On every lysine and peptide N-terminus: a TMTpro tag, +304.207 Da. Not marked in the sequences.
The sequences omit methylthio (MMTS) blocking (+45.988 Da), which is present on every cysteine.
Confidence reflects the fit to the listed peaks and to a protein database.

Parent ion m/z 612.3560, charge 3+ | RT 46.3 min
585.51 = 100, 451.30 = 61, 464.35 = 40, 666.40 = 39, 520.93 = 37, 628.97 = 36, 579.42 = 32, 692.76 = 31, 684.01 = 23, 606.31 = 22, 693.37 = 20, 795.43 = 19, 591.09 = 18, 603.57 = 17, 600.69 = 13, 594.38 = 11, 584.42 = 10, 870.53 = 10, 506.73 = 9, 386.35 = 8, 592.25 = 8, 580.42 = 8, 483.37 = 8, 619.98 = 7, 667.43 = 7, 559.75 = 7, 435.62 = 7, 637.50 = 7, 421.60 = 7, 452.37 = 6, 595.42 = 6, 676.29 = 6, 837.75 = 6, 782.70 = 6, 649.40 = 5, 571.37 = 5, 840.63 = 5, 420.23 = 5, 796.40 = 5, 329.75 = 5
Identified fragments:
329.75  b(3)^2
386.35  b(4)^2
451.30  y(1)
452.37  y(1) iso1
464.35  b(6)^2
483.37  y(6)^2
520.93  b(7)^2
579.42  y(2)
585.51  b(8)^2
606.31  precursor-H2O^3
628.97  b(9)^2
649.40  y(3)-NH3
666.40  y(3)
667.43  y(3) iso1
684.01  b(10)-H2O^2
692.76  b(10)^2
795.43  y(4)
796.40  y(4) iso1
870.53  b(5)
Sequence: HSEIVGLESQK (confident)
PTMs: only the fixed ones
Precursor mass error: +0.9 ppm
Explained intensity: 72%
Bond coverage: 8 of 10
From protein: Chromodomain-helicase-DNA-binding protein 6 (CHD6, Q8TD26)
Residues: 2644-2654
Observed mass: 1834.046 Da
Residues whose order the peaks leave open: H1-E3

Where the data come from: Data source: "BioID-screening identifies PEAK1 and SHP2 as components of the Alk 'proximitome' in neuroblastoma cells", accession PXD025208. Organism(s): Homo sapiens. Conditions of this sample: strain: neuroblastoma cell line expressing inducible ALK-BirA*; material: cells; extract: streptavidin pull-down of biotinylated proteins. Protein digestion was performed with trypsin. How were the spectra acquired? On Orbitrap Fusion Lumos, using CID. Fragment tolerance: 0.5 m/z.